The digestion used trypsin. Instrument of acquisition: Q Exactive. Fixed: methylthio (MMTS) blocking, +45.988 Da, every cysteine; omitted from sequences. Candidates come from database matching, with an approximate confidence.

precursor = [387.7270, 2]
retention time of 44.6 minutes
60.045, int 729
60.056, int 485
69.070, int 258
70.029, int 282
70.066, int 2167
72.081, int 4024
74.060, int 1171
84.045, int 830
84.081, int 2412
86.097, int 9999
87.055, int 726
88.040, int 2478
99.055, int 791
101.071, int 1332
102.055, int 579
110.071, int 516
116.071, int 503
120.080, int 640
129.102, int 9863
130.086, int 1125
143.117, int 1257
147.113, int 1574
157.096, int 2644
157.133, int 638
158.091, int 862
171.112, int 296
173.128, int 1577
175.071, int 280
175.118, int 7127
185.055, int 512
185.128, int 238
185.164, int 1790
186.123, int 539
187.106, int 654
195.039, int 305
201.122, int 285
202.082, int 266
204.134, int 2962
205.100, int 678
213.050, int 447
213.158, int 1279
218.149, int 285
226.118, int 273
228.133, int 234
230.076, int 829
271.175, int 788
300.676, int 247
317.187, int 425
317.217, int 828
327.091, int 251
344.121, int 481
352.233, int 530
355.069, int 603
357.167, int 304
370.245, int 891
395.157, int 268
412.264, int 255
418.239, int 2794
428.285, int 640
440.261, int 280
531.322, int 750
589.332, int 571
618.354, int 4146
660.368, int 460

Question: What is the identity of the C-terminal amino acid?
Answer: Arginine, symbol R.

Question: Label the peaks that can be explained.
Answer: 175.12 [y1 +R], 418.24 [y4 +TAA], 531.32 [y5 +L], 618.35 [y6 +S], 157.10 [b2 +GV], 158.09 [y1-17], 300.68 [y6-18^2], 226.12 [b3-18], 129.10 [a2], 173.13 [int(SL-28)], 187.11 [int(VS)], 201.12 [int(SL)], 60.05 [immonium S], 72.08 [immonium V], 74.06 [immonium T], 86.10 [immonium L/I]

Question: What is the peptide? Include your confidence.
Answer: GVSLTAAR
Chance of being right: 0.99